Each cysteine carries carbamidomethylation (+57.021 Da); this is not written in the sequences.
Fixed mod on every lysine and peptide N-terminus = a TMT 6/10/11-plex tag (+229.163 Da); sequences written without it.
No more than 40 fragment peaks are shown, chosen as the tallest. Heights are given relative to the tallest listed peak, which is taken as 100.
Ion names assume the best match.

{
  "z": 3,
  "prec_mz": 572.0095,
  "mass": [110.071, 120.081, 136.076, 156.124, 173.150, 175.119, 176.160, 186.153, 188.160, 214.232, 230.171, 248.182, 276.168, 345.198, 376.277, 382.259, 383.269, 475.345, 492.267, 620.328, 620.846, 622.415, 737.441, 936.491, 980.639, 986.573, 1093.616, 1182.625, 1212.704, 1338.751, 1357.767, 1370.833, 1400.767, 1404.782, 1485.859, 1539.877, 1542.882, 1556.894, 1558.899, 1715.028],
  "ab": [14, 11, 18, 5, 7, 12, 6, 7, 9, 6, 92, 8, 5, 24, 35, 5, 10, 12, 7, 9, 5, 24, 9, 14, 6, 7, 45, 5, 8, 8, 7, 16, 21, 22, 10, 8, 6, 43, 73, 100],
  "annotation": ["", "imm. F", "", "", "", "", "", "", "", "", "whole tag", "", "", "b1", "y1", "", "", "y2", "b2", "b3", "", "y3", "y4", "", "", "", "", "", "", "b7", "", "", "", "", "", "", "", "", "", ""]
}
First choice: DFQKDFVK (confident)
Elemental formula: C72[13C]12H131N14[15N]3O20
Monoisotopic mass: 1713.0070 Da
Mass error: -0.2 ppm
Bond coverage: 7 of 7
From protein: General transcription factor II-I (GTF2I, P78347)
Location: 71-78
Species: Homo sapiens

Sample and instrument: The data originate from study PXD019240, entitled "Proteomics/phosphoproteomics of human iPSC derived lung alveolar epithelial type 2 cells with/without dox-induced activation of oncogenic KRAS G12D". Sample origin: Homo sapiens. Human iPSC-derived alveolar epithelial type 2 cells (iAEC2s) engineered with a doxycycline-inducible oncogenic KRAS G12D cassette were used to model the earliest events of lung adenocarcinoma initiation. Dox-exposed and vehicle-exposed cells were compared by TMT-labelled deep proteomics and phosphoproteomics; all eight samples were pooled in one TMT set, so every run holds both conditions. enzyme=trypsin. Tandem mass spectra were obtained on Q Exactive HF-X. Charge deconvolution was applied to those fragments whose charge was readable.